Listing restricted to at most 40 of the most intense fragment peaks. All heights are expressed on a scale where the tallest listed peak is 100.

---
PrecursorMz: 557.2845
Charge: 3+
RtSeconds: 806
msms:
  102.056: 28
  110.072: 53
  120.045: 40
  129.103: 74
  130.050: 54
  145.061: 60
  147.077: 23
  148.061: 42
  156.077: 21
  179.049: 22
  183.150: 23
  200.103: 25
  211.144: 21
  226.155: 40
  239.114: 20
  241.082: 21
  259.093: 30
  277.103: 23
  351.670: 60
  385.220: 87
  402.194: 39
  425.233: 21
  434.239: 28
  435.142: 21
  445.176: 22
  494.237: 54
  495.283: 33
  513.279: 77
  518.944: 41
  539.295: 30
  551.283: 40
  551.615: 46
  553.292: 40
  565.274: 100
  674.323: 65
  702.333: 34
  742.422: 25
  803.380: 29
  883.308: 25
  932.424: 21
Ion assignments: y4 (494.237), y5 (565.274), y6 (702.333), y6^2 (351.670), y7 (803.380), y7^2 (402.194), y8 (932.424), b3 (385.220), b4 (513.279), b7^2 (434.239), b9^2 (553.292), b7-H2O^2 (425.233), precursor-H2O^3 (551.283), precursor-NH3^3 (551.615), internal-PK (226.155), internal-TH (239.114), imm(E) (102.056), imm(H) (110.072)
Matches:
  RIDQPKETHAFGRD	99%
PTMs: none | Bonds covered: 7 of 13 | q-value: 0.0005 | Order not shown by the fragments: R1-D3, P5-K6, F11-D14

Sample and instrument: Species: Mus musculus. Peptidome map of seven metabolically active mouse tissues (liver, muscle, ileum, brain, pancreas, epididymal and subcutaneous fat) from four diabetes-research mouse groups: leptin receptor-deficient db/db versus db/+ on C57BL/KS, and C57BL/6J on low-fat versus high-fat diet, with 12 animals per group. The data were used to train a machine learning model that ranks candidate bioactive peptides, some of which were then tested for function. Sample details: material: liver; strain: C57BL/KS; genotype: Lepr db/+; health: lean control; time: age 15 weeks. No enzymatic digestion preceded the measurement of these peptides. These are HCD spectra.